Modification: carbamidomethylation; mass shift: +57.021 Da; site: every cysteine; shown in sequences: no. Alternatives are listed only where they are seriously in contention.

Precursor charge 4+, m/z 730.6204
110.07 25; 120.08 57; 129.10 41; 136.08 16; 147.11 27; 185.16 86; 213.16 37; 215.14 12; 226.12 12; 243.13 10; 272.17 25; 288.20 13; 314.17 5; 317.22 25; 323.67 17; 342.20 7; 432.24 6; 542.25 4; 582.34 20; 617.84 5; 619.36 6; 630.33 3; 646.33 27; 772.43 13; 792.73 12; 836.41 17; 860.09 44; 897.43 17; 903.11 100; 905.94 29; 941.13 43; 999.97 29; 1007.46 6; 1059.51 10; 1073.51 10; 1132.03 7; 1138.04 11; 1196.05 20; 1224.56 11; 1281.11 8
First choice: VLEAMTERAEMDEVERFQPLLDGLK
Confidence in the match: probable, 90%
Runners-up: -
Monoisotopic mass: 2918.4518 Da; Matched intensity: 60%; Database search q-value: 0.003; Protein match: Protein diaphanous homolog 1 (DIAPH1, O60610); Protein positions: 279-303; Protein's organism: Homo sapiens; Precursor neutral mass: 2918.452 Da
Peak assignments: imm. F = 120.08, y1-H2O+ = 129.10, y1+ = 147.11, a2+ = 185.16, b2+ = 213.16, int. LE-CO = 215.14, int. QP = 226.12, int. LE = 243.13, int. LEA = 314.17, y3+ = 317.22, b3+ = 342.20, y4+ = 432.24, y13++ = 772.43, y20+++ = 792.73, y21+++ = 836.41, y22+++ = 860.09, y23+++ = 903.11, y22-NH3++ = 1281.11

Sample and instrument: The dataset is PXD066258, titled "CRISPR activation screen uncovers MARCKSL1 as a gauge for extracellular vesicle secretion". The analysed material came from Homo sapiens. The study asks how cells balance plasma membrane budding and late endosome fusion in extracellular vesicle release, following up a CRISPRa screen that identified MARCKSL1 as a regulator of CD63 surface display. These runs are gel bands from TurboID proximity biotinylation pull-downs used to find MARCKSL1 interaction partners in human cells. Digestion protease: trypsin. Fragmentation | HCD.